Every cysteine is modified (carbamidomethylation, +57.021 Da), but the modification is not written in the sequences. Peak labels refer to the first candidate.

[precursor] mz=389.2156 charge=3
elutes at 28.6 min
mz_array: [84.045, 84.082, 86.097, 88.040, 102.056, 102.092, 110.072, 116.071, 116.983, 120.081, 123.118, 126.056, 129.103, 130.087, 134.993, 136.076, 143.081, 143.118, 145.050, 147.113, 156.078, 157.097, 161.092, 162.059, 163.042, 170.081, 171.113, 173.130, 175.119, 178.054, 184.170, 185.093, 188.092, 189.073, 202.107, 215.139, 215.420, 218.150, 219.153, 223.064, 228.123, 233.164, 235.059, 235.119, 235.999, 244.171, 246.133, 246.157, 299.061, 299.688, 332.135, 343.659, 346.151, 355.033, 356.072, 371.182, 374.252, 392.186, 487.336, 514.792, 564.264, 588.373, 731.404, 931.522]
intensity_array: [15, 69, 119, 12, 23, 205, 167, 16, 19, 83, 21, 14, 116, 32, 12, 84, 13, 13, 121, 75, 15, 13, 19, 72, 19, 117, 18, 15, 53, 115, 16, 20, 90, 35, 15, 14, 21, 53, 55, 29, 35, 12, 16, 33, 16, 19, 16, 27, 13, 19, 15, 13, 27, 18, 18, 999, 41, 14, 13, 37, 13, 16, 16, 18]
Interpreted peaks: 175.12 (y1 +R) | 246.16 (y2 +A) | 374.25 (y3 +K) | 487.34 (y4 +L) | 244.17 (y4(2+)) | 731.40 (y6 +DE) | 931.52 (y8 +SL) | 514.79 (y9(2+) +P) | 235.12 (b2 +HP) | 299.69 (y5-H2O(2+)) | 84.05 (imm E-H2O) | 84.08 (imm K-NH3) | 86.10 (imm L/I) | 88.04 (imm D) | 102.06 (imm E) | 110.07 (imm H)
Sequence: HPSLDELKAR
Confidence: secure, 99%
PTMs: none
Precursor mass error: -0.1 ppm
Matched intensity: 19%
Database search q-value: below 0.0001
Species: Ectocarpus siliculosus
Observed mass: 1164.625 Da

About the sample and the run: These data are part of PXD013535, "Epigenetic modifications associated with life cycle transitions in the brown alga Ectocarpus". Biological source: Ectocarpus siliculosus. The sample: strain: Ec32; material: histones from isolated nuclei; extract: acid-extracted histones, SDS-PAGE gel band, protease digest. Digestion of the proteins employed trypsin. Instrument: Q Exactive HF-X, HCD.